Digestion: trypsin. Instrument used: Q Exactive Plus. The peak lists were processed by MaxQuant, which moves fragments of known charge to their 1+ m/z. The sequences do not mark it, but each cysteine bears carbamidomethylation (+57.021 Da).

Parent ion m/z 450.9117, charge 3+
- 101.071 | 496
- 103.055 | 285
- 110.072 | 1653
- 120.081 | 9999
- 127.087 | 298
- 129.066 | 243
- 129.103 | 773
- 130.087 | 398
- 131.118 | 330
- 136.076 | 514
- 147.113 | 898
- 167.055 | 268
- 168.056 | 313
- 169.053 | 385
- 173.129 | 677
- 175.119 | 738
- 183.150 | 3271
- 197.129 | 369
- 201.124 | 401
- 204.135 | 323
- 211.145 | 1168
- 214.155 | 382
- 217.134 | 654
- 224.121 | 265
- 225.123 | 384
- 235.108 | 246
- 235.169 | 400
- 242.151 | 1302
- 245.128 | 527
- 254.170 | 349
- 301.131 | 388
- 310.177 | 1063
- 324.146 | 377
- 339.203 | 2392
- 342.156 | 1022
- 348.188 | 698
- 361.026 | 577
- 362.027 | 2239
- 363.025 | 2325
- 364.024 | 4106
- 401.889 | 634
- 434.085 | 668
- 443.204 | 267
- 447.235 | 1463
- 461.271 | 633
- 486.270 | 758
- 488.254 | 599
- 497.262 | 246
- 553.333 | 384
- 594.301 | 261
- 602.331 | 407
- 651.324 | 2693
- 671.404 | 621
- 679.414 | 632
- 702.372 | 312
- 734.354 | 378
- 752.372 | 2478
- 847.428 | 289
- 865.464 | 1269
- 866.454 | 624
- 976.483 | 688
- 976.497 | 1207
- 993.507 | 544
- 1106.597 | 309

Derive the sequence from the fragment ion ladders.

Precursor record: m/z 450.9117 | charge 3+ | neutral mass 1349.713 Da.

Reading from the C-terminal end, the y series starts at water plus a proton (19.018):
y1 147.113: +128.095 = K
y2 310.177: +163.064 = Y
y3 447.235: +137.058 = H
y4 594.301: +147.066 = F
y5 651.324: +57.023 = G
y6 752.372: +101.048 = T
y7 865.464: +113.092 = L/I
y8 993.507: +128.043 = Q
y9 1106.597: +113.090 = L/I
How far from the last y ion to MH+? 244.12 = a gap that fits F + P, or L/I + M (order open)

For the b series, read from the N-terminus and start from a proton (1.007):
b2 245.128: +244.121 = a gap that fits F + P, or L/I + M (order open)
b4 486.270: +241.142 = a gap that fits L/I + Q (order open)

These singly charged ions give only part of the sequence: [244.121 Da]LQLTGFHYK. L is written for L/I.

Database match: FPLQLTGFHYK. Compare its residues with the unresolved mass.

The gap of 244.121 is FP, calculated 244.121.
The peptide's calculated mass is 1349.713 Da.

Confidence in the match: very strong
Assignments:
Q immonium: 101.071
H immonium: 110.072
F immonium: 120.081
y1-H2O: 129.103
y1-NH3: 130.087
Y immonium: 136.076
y1: 147.113
PL-CO internal: 183.150
PL internal: 211.145
LQ-CO internal: 214.155
a2: 217.134
y3++: 224.121
LQ internal: 242.151
b2: 245.128
HY internal: 301.131
y2: 310.177
PLQ internal: 339.203
GFH internal: 342.156
y10+++: 401.889
TGFH internal: 443.204
y3: 447.235
b4: 486.270
y8-H2O++: 488.254
y8++: 497.262
PLQLT internal: 553.333
y4: 594.301
y10++: 602.331
y5: 651.324
y6: 752.372
y7: 865.464
y8-NH3: 976.483
y8: 993.507
y9: 1106.597